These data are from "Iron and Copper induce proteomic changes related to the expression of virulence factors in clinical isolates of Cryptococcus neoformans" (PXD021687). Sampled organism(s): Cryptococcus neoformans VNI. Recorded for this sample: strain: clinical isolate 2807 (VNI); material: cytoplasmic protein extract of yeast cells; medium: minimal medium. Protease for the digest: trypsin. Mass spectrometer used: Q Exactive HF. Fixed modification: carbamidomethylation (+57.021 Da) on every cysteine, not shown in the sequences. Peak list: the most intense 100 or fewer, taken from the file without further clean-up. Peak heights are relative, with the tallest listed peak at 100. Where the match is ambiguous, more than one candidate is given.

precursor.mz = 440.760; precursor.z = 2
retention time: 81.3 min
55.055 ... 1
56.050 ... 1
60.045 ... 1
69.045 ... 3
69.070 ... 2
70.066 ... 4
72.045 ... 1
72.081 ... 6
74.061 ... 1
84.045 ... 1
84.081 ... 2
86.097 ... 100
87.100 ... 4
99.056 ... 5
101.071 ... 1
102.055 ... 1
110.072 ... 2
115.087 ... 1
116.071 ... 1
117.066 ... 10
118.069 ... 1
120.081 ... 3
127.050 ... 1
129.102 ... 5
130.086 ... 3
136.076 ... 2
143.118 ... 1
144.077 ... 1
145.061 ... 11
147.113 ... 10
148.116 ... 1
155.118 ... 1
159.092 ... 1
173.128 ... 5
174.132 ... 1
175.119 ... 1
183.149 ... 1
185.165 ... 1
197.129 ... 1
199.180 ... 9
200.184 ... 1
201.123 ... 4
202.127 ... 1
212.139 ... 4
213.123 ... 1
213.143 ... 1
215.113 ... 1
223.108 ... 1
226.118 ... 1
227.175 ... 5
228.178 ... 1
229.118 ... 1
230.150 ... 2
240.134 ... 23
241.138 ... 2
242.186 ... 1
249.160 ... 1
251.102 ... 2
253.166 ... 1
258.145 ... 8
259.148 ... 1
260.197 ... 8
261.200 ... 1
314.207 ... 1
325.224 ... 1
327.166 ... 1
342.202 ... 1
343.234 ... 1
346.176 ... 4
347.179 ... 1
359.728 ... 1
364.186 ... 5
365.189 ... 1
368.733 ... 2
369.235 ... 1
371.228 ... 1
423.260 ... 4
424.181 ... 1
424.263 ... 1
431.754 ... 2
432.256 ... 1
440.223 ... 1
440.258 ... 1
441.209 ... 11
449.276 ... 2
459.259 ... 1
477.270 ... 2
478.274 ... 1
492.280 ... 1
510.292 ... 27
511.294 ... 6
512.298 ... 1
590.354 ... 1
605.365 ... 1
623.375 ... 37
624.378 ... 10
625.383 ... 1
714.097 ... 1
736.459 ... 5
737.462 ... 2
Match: GSILSYLK
Probability correct: 99%
Molecular formula: C41H69N9O12; Bonds covered: 6 of 7; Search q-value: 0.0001; Protein: Insulysin (CNAG_07805, J9VJB1); Measured neutral mass: 879.505 Da
Identified fragments: imm(S) at 60.045; imm(K-NH3) at 84.081; imm(L/I) at 86.097; imm(L/I)+i at 87.100; a2 at 117.066; a2+i at 118.069; b2-H2O at 127.050; y1-H2O at 129.102; y1-NH3 at 130.086; imm(Y) at 136.076; b2 at 145.061; y1 at 147.113; y1+i at 148.116; internal-SI-CO at 173.128; internal-SI-CO+i at 174.132; internal-IL-CO at 199.180; internal-IL-CO+i at 200.184; internal-SI at 201.123; internal-SI+i at 202.127; internal-SY-CO at 223.108; internal-IL at 227.175; internal-IL+i at 228.178; a3 at 230.150; b3-H2O at 240.134; b3-H2O+i at 241.138; y2-H2O at 242.186; internal-SY at 251.102; b3 at 258.145; b3+i at 259.148; y2 at 260.197; y2+i at 261.200; internal-SIL at 314.207; a4 at 343.234; internal-LSY-H2O at 346.176; internal-LSY-H2O+i at 347.179; y6-H2O^2 at 359.728; internal-LSY at 364.186; internal-LSY+i at 365.189; y6^2 at 368.733; y6^2+i at 369.235; b4 at 371.228; y3 at 423.260; y3+i at 424.263; p-H2O^2 at 431.754; p-H2O^2+i at 432.256; internal-ILSY at 477.270; internal-ILSY+i at 478.274; y4-H2O at 492.280; y4 at 510.292; y4+i at 511.294; y4+2i at 512.298; y5-H2O at 605.365; y5 at 623.375; y5+i at 624.378; y5+2i at 625.383; y6 at 736.459; y6+i at 737.462